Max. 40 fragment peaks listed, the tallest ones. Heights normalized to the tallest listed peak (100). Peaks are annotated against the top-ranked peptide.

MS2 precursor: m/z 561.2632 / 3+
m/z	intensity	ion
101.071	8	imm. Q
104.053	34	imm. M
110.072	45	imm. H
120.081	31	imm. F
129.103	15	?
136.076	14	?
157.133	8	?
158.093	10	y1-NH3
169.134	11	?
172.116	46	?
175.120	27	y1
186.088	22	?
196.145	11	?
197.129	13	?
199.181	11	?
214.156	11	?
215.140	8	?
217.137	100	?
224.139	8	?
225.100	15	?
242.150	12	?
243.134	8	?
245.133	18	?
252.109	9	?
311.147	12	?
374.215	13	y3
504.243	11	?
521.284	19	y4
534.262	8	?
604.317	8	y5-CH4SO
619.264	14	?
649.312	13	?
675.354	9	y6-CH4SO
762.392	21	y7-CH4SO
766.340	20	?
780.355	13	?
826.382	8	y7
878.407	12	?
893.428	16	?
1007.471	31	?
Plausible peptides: {"MVINHNM(+15.99)SAM(+15.99)FAQR": "70%", "M(+15.99)VINHNMSAM(+15.99)FAQR": "15%"}
Neutral mass: 1680.768 Da

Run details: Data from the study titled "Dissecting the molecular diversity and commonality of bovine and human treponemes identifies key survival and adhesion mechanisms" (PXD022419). Recorded for this sample: material: cell pellet. Protein cleavage by trypsin. Source instrument: Q Exactive.